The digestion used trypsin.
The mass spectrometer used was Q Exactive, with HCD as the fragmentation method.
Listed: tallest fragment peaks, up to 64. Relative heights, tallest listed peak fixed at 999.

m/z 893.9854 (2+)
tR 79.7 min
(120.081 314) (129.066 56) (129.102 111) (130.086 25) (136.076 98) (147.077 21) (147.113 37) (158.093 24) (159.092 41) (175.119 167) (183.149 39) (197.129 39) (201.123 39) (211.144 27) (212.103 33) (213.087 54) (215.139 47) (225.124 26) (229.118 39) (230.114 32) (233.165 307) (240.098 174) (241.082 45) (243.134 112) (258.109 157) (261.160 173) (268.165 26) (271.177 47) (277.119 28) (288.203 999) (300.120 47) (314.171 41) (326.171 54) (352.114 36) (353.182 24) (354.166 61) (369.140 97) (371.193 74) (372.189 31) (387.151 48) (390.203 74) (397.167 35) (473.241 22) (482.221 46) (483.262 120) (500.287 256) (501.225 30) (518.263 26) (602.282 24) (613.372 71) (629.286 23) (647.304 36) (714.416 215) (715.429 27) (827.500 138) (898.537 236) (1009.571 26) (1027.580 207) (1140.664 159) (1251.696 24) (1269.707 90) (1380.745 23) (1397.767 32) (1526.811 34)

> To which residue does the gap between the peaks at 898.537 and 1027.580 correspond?
The separation is 129.043, consistent with glutamate (E) at residue mass 129.043.

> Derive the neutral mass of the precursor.
A neutral mass of 1785.956 Da follows from (m/z − 1.00728) × 2.

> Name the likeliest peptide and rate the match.
FLEQELEAITIPDLR
Reliability: almost certain

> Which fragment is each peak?
y1 175.119; y2 288.203; y4 500.287; y5 613.372; y6 714.416; y7 827.500; y8 898.537; y9 1027.580; y10 1140.664; y11 1269.707; y12 1397.767; y13 1526.811; b2 261.160; b3 390.203; b4 518.263; b5 647.304; y1-NH3 158.093; y2-NH3 271.177; y4-NH3 483.262; y9-H2O 1009.571; y11-H2O 1251.696; y12-NH3 1380.745; b3-H2O 372.189; a2 233.165; internal-IP-CO 183.149; internal-IT-H2O 197.129; internal-DL-CO 201.123; internal-IP 211.144; internal-PD 213.087; internal-IT 215.139; internal-LE-H2O 225.124; internal-DL 229.118; internal-EQ-CO 230.114; internal-EQ-H2O 240.098; internal-LE 243.134; internal-EQ 258.109; internal-LEA 314.171; internal-IPD 326.171; internal-LEQ-H2O 353.182; internal-EQE-H2O 369.140; internal-LEQ 371.193; internal-EQE 387.151; Imm-F 120.081

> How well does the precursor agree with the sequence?
Error +2.8 ppm vs. calculated m/z 893.9829.